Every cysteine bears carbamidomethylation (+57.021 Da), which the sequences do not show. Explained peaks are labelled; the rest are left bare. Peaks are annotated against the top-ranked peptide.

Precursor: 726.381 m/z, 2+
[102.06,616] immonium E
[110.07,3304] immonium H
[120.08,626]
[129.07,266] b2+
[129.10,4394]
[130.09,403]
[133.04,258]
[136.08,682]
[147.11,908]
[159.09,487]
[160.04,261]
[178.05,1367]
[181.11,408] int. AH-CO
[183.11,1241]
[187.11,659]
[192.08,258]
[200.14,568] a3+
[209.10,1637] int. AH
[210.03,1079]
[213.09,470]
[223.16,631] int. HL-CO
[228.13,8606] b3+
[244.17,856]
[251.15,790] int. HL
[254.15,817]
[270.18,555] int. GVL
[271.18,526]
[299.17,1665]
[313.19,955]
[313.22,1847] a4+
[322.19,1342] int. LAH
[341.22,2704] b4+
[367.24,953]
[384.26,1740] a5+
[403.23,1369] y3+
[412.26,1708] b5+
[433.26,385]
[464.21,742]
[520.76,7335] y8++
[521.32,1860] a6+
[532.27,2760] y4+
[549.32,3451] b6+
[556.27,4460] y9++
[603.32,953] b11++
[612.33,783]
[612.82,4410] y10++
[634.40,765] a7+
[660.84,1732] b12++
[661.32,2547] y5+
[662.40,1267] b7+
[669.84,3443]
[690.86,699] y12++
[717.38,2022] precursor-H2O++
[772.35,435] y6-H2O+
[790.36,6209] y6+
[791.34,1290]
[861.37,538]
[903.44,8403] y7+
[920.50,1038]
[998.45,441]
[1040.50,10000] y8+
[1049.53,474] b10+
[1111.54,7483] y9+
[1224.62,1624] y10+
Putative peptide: AGVLAHLEEERDL
Estimated confidence: 99%
Monoisotopic mass: 1450.7416 Da
Bond coverage: 12 of 12

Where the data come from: Species sampled: Homo sapiens. Fragmentation = HCD.